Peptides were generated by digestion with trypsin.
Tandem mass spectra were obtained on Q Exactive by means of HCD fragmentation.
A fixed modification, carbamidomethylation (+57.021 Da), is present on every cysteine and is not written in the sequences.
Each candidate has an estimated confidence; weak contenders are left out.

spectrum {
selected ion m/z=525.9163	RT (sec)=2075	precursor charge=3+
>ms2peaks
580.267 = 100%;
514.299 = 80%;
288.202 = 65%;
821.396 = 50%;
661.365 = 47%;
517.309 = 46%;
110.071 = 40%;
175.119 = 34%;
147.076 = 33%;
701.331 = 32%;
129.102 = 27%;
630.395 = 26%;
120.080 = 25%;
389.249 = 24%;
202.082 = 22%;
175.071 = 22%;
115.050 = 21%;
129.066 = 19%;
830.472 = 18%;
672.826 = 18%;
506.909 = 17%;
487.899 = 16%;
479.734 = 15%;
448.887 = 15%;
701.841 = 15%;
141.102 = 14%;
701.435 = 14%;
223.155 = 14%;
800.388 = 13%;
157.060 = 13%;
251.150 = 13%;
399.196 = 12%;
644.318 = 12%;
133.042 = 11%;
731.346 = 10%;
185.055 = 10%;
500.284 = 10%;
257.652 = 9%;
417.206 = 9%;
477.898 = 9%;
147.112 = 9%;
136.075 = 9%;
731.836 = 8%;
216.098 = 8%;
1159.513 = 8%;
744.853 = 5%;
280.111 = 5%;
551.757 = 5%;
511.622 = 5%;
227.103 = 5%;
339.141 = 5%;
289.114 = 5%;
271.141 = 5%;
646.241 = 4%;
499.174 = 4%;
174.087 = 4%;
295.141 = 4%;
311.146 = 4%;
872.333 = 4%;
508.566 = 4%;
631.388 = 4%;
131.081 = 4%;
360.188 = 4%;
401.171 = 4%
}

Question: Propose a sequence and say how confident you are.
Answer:
1) SSK[GG]GGSHCFPELR - 99%

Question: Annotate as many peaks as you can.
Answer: 110.071 is imm. H | 115.050 is GG internal | 120.080 is imm. F | 133.042 is imm. C(cam) | 147.076 is a2+ | 157.060 is b2-H2O+ | 175.071 is b2+ | 175.119 is y1+ | 202.082 is GGS internal | 227.103 is PE internal | 257.652 is y4++ | 288.202 is y2+ | 339.141 is GGSH internal | 399.196 is b3-H2O+ | 417.206 is b3+ | 479.734 is y7++ | 514.299 is y4+ | 551.757 is y9++ | 580.267 is y10++ | 661.365 is y5+ | 701.331 is y11++ | 744.853 is y12++ | 821.396 is y6+

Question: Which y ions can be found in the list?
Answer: y1, y2, y4, y5, y6, y7, y9, y10, y11 and y12.

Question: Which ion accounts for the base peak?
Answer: m/z 580.267 is due to y10++, that is, the last 10 residues (GGSHCFPELR), charge 2+.

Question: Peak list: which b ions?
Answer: b2 and b3.